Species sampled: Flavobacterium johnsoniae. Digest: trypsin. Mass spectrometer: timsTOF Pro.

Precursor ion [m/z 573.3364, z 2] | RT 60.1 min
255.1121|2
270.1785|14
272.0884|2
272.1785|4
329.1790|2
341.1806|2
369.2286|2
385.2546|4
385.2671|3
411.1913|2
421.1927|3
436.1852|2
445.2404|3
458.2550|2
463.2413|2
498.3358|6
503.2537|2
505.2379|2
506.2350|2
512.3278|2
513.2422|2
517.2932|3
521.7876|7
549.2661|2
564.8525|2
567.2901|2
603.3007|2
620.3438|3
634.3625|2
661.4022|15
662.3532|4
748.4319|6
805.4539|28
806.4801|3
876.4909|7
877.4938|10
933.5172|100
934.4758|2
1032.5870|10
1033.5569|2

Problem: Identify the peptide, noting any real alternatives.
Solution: LVGAGSYLLPR
Assignment confidence: 99%
Also possible: none found

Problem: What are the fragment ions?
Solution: 270.1785: b(3)+; 385.2546: y(3)+; 458.2550: y(9)-H2O++; 498.3358: y(4)+; 661.4022: y(5)+; 748.4319: y(6)+; 805.4539: y(7)+; 876.4909: y(8)+; 933.5172: y(9)+; 1032.5870: y(10)+

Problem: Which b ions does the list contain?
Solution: b3.